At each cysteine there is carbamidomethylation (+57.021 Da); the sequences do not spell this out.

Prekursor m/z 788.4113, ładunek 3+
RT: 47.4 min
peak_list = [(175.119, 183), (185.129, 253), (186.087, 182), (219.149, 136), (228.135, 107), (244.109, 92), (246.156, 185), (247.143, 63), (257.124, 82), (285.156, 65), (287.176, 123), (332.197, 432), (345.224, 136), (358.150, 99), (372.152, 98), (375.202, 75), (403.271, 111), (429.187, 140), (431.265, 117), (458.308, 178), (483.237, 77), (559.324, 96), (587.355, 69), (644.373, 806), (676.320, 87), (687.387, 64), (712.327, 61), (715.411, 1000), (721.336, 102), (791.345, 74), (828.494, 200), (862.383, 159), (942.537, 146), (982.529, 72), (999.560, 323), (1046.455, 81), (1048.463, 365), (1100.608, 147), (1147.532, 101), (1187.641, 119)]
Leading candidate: IAFVQGATETGTSTGNLAGELVAR (99%)
Elemental formula: C101H167N29O36
Precursor mass error: -0.3 ppm
Stretches of unproven order: I1-A2, G6-A7, T8-T12
Explained peaks:
175.119  y1
185.129  b2
186.087  internal QG
219.149  internal FV-CO
228.135  internal VQ
246.156  y2
247.143  internal FV
257.124  internal QGA
285.156  internal VQG
332.197  b3
345.224  y3
375.202  internal FVQ
403.271  a4
431.265  b4
458.308  y4
559.324  b5
587.355  y5
644.373  y6
687.387  b7
715.411  y7
828.494  y8
942.537  y9
982.529  y10-NH3
999.560  y10
1100.608  y11
1187.641  y12

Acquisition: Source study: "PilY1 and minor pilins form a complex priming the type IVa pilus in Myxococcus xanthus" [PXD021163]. In terms of species, the sample is from Myxococcus xanthus DK 1622. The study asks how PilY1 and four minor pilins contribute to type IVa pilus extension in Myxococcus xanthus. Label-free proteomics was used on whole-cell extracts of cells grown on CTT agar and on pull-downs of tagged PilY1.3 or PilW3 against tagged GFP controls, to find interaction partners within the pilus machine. Experimental condition: strain: DK1622 derivative. Proteolysis was carried out with trypsin. The experiment used Q Exactive as its mass spectrometer.